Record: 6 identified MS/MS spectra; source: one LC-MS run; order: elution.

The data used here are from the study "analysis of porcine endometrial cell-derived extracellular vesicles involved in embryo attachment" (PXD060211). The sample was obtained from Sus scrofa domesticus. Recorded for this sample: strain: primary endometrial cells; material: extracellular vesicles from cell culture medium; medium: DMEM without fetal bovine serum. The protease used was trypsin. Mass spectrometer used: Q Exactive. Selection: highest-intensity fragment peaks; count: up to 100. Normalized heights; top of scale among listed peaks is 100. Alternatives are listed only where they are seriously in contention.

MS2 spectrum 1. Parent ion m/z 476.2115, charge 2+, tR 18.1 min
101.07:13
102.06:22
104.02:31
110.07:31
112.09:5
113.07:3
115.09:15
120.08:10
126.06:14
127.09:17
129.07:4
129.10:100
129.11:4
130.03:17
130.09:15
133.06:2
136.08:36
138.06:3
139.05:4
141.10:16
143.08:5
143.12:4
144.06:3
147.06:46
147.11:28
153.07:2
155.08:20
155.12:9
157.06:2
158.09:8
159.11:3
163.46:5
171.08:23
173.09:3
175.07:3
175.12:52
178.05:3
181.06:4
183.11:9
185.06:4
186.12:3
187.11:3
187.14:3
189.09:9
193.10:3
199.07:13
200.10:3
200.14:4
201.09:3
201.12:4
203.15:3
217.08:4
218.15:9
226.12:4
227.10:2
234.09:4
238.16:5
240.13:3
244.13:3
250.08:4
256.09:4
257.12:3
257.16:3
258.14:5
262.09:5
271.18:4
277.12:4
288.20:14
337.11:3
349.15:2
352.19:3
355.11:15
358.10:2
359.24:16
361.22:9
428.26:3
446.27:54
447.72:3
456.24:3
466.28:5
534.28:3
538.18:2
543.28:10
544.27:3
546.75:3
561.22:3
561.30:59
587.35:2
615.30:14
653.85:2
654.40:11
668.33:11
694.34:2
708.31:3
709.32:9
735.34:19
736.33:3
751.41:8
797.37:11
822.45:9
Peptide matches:
  ESC[+71.0371]DSALR | 90%
Interpreted peaks:
a1 102.06
R-NH3 immonium 112.09
R immonium 129.11
y1-NH3 158.09
y1 175.12
a2 189.09
b2-H2O 199.07
b2 217.08
y2-NH3 271.18
y2 288.20
y3 359.24
y4-H2O 428.26
y4 446.27
y5-H2O 543.28
y5-NH3 544.27
y5 561.30
y6 735.34

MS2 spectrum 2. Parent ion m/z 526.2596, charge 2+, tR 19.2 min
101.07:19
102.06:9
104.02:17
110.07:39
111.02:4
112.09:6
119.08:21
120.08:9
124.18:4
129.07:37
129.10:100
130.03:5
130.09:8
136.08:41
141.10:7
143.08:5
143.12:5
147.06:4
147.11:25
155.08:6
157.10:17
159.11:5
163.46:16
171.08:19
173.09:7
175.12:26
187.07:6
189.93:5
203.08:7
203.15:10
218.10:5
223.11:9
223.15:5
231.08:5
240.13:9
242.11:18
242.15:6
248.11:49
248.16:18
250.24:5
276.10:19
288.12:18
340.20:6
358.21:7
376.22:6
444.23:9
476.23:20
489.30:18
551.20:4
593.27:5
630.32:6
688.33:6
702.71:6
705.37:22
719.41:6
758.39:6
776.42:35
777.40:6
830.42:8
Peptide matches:
  TC[+71.0371]ATDLQTK | 90%
Interpreted peaks:
Q immonium 101.07
y1-H2O 129.10
y1-NH3 130.09
y1 147.11
a2 248.11
y2 248.16
b2 276.10
ATD internal 288.12
y3-H2O 358.21
y3 376.22
y4 489.30
y6 705.37
y7-H2O 758.39
y7 776.42

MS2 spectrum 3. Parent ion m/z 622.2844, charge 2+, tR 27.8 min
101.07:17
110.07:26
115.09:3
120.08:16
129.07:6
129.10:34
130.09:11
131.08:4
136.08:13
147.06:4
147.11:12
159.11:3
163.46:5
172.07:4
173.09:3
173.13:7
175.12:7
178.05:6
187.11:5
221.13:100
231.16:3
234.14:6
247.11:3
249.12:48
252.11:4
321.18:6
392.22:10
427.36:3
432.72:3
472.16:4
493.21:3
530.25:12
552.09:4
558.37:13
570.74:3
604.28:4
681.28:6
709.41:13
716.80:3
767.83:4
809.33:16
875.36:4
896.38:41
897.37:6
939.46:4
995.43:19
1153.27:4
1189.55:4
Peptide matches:
  TFVSGAC[+71.0371]DASSK | 90%
From protein: G protein subunit beta 4 (GNB4, A0A8D0P4X9); Protein's organism: Sus scrofa
Interpreted peaks:
GA-CO internal 101.07
F immonium 120.08
GA internal 129.07
y1-H2O 129.10
y1-NH3 130.09
y1 147.11
VS-CO internal 159.11
VS internal 187.11
a2 221.13
y2 234.14
b2 249.12
y3 321.18
y4 392.22
y6 681.28
y8 809.33
y9 896.38
y10 995.43

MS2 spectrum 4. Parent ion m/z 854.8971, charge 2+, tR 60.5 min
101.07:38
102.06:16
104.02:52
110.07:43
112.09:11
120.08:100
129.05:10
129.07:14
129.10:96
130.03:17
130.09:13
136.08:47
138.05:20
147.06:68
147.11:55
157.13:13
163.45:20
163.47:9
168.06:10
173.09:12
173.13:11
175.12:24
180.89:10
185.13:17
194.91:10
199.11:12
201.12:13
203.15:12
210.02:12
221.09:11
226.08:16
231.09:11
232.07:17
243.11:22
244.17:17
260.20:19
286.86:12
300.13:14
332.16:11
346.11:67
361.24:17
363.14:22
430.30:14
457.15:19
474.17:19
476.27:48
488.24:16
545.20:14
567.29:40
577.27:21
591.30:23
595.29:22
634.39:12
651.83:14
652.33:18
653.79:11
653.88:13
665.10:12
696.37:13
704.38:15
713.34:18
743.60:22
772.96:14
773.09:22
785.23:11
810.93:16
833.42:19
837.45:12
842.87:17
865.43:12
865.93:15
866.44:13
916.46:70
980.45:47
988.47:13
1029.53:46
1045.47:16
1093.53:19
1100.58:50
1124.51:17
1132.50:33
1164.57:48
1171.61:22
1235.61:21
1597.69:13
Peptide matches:
  C[+71.0371]GNQAAIM[+15.9949]ELDDTLK | 90%
Interpreted peaks:
Q immonium 101.07
E immonium 102.06
y1-H2O 129.10
y1-NH3 130.09
a1 147.06
y1 147.11
b2 232.07
y2 260.20
GNQ internal 300.13
AIM[+15.9949] internal 332.16
b3 346.11
y3 361.24
b4-NH3 457.15
b4 474.17
y4 476.27
b5 545.20
y5 591.30
y6 704.38
y7 833.42
y8 980.45
y9-CH4SO 1029.53
y9 1093.53
y10-CH4SO 1100.58
y10 1164.57
y11-CH4SO 1171.61
y11 1235.61

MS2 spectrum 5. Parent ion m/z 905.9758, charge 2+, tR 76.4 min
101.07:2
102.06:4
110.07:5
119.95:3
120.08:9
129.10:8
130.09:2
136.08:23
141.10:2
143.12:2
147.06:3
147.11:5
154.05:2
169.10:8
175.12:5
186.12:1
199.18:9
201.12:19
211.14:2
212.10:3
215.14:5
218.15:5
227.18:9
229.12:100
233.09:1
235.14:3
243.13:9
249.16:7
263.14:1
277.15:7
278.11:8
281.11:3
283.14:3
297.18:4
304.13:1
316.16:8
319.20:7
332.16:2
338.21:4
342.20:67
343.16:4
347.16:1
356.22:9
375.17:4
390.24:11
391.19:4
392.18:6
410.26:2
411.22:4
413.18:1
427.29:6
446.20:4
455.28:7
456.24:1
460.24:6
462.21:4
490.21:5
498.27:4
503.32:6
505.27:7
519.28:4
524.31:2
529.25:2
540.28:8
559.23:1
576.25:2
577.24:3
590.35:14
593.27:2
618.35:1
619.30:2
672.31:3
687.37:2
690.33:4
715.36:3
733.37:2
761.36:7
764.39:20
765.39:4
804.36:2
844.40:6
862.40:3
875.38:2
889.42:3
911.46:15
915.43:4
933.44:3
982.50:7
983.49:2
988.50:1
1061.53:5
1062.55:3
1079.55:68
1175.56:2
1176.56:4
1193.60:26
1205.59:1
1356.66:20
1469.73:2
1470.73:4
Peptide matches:
  VELLYNPAFC[+71.0371]SLATAK | 90%
Interpreted peaks:
E immonium 102.06
F immonium 120.08
y1-H2O 129.10
y1-NH3 130.09
Y immonium 136.08
PA-CO internal 141.10
y1 147.11
PA internal 169.10
LL-CO internal 199.18
a2 201.12
NP internal 212.10
EL-CO internal 215.14
y2 218.15
LL internal 227.18
b2 229.12
EL internal 243.13
LY-CO internal 249.16
LY internal 277.15
YN internal 278.11
NPA internal 283.14
PAF internal 316.16
y3 319.20
ELL-H2O internal 338.21
b3 342.20
ELL internal 356.22
YNP internal 375.17
y4 390.24
LYN internal 391.19
a4 427.29
YNPA internal 446.20
b4 455.28
y8++ 456.24
y5 503.32
ELLY internal 519.28
y10++ 540.28
PAFC[+71.0371]S internal 577.24
y6 590.35
b5 618.35
PAFC[+71.0371]SL internal 690.33
b6-NH3 715.36
y7 764.39
y8 911.46
y9 982.50
y10 1079.55
y11 1193.60
y12 1356.66
y13 1469.73
y13 isotope 1470.73

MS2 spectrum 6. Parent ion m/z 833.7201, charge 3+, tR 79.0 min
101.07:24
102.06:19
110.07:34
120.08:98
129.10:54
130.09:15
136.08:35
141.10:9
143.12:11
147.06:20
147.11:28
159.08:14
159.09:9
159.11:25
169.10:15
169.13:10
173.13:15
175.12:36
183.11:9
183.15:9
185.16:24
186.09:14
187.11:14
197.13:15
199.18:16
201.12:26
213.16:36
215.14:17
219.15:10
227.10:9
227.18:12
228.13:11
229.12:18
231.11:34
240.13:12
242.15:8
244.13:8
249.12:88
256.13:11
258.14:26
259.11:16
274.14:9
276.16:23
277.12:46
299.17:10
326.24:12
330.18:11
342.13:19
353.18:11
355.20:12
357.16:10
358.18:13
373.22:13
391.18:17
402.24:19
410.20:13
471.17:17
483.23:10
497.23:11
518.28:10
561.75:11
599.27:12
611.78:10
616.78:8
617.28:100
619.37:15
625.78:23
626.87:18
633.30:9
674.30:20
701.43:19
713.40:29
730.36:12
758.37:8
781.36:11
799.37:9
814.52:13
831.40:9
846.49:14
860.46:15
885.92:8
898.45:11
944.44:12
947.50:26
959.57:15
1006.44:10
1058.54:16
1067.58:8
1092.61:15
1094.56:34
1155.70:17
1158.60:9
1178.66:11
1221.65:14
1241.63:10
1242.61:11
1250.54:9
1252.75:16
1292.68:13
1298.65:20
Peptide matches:
  EFVEGTFTFHADLC[+71.0371]TLPEDEK | 90%
Interpreted peaks:
a1 102.06
H immonium 110.07
F immonium 120.08
y1-H2O 129.10
y1-NH3 130.09
y1 147.11
a2 249.12
y2-H2O 258.14
b2-H2O 259.11
y2 276.16
b2 277.12
PED internal 342.13
b3-H2O 358.18
y3 391.18
PEDE internal 471.17
y5-H2O 599.27
y5 617.28
y6 730.36